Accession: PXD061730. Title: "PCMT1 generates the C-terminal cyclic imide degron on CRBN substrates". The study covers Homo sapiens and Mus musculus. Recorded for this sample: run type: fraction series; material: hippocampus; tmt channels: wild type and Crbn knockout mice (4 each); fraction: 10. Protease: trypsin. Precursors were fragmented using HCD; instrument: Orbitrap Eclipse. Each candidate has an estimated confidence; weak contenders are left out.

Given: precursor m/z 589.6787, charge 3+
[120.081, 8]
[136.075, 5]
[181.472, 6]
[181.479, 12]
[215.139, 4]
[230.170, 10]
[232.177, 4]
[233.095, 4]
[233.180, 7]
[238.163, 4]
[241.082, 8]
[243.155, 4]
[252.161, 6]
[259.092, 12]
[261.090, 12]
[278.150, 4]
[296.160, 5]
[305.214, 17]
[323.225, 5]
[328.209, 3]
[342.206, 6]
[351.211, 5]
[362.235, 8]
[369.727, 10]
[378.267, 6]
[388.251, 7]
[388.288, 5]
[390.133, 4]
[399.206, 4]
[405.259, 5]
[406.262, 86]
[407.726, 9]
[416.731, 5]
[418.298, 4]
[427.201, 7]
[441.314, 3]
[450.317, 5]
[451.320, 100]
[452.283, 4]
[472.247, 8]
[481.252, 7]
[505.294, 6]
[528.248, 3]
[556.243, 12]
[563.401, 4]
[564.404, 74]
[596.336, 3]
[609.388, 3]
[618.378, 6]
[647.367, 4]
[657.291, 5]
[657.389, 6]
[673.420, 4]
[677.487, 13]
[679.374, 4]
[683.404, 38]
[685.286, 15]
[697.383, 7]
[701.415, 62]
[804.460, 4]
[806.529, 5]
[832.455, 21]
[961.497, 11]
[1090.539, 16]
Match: [+304.2071]-TPPTMEEILK[+304.2071] (very strong, 99%)
Monoisotopic mass: 1766.0145 Da
Precursor mass error: -0.1 ppm
Bond coverage: 7 of 9
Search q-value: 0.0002
Peak annotations:
[120.081, 8] [?]
[136.075, 5] [?]
[181.472, 6] [?]
[181.479, 12] [?]
[215.139, 4] [?]
[230.170, 10] [?]
[232.177, 4] [?]
[233.095, 4] [int TM]
[233.180, 7] [?]
[238.163, 4] [?]
[241.082, 8] [int EE-18]
[243.155, 4] [?]
[252.161, 6] [?]
[259.092, 12] [int EE]
[261.090, 12] [int ME]
[278.150, 4] [int PPT-18]
[296.160, 5] [int PPT]
[305.214, 17] [tag ion]
[323.225, 5] [?]
[328.209, 3] [?]
[342.206, 6] [?]
[351.211, 5] [?]
[362.235, 8] [?]
[369.727, 10] [?]
[378.267, 6] [a(1)]
[388.251, 7] [?]
[388.288, 5] [?]
[390.133, 4] [int MEE]
[399.206, 4] [?]
[405.259, 5] [?]
[406.262, 86] [b(1)]
[407.726, 9] [?]
[416.731, 5] [?]
[418.298, 4] [?]
[427.201, 7] [int PPTM]
[441.314, 3] [?]
[450.317, 5] [?]
[451.320, 100] [y(1)]
[452.283, 4] [?]
[472.247, 8] [?]
[481.252, 7] [?]
[505.294, 6] [?]
[528.248, 3] [?]
[556.243, 12] [int PPTME]
[563.401, 4] [?]
[564.404, 74] [y(2)]
[596.336, 3] [?]
[609.388, 3] [?]
[618.378, 6] [?]
[647.367, 4] [?]
[657.291, 5] [?]
[657.389, 6] [?]
[673.420, 4] [a(4)]
[677.487, 13] [y(3)]
[679.374, 4] [?]
[683.404, 38] [b(4)-18]
[685.286, 15] [int PPTMEE]
[697.383, 7] [?]
[701.415, 62] [b(4)]
[804.460, 4] [a(5)]
[806.529, 5] [y(4)]
[832.455, 21] [b(5)]
[961.497, 11] [b(6)]
[1090.539, 16] [b(7)]